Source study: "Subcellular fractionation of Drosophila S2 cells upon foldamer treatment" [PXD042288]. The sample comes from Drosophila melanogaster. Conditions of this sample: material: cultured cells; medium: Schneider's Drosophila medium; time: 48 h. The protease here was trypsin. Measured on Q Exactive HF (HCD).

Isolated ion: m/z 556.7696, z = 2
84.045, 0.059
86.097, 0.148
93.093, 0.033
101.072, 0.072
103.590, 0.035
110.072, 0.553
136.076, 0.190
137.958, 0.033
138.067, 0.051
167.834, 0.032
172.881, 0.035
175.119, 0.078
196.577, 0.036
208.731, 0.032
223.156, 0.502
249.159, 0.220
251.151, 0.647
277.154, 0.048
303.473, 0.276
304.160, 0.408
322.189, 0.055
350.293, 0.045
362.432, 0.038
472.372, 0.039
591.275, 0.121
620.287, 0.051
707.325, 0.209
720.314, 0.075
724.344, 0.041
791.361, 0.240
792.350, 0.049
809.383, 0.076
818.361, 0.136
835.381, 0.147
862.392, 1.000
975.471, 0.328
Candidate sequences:
* HLAAEATDER, 99%
Elemental formula: C45H73N15O18
Precursor error: -1.0 ppm
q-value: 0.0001
Source protein: 60S ribosomal export protein NMD3 (Nmd3, Q9UB80)
Species: Drosophila melanogaster
Precursor neutral mass: 1111.525 Da
Residues whose order the peaks leave open: A6-D8
Annotation: 84.045 [immonium E-H2O]; 86.097 [immonium L/I]; 110.072 [immonium H]; 175.119 [y1]; 223.156 [a2]; 251.151 [b2]; 304.160 [y2]; 322.189 [b3]; 591.275 [y5]; 720.314 [y6]; 791.361 [y7]; 809.383 [b8]; 862.392 [y8]; 975.471 [y9]